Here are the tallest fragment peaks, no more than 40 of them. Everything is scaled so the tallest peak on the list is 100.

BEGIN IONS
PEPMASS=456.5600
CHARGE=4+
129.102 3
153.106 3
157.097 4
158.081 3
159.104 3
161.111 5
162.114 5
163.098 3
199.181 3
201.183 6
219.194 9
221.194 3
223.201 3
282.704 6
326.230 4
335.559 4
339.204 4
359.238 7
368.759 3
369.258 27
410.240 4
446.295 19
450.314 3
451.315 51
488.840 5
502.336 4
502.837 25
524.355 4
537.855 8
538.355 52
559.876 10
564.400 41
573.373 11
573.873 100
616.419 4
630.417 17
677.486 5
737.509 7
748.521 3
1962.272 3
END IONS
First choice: (+304.21)-K(+304.21)PGLAAILK(+304.21) (0.99)
Mods: an iTRAQ 8-plex tag on the N-terminus, an iTRAQ 8-plex tag on K1 and an iTRAQ 8-plex tag on K9
Chemical formula: C64[13C]21H151N20[15N]3O19
Monoisotopic mass: 1822.2172 Da
Mass error: -3.5 ppm
Intensity explained: 75%
Neutral mass: 1822.211 Da
Peak labels:
  451.315 y(1)
  564.400 y(2)
  282.704 y(2)++
  677.486 y(3)
  748.521 y(4)
  737.509 b(1)
  369.258 b(1)++
  446.295 b(3)++
  502.837 b(4)++
  538.355 b(5)++
  573.873 b(6)++
  630.417 b(7)++
  339.204 internal-PGLA
  410.240 internal-PGLAA

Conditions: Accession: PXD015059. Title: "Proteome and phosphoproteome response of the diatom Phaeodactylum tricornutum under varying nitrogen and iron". Derived from Phaeodactylum tricornutum. Recorded for this sample: material: cells; fraction: fraction 3. Spectrometer: LTQ Orbitrap Velos.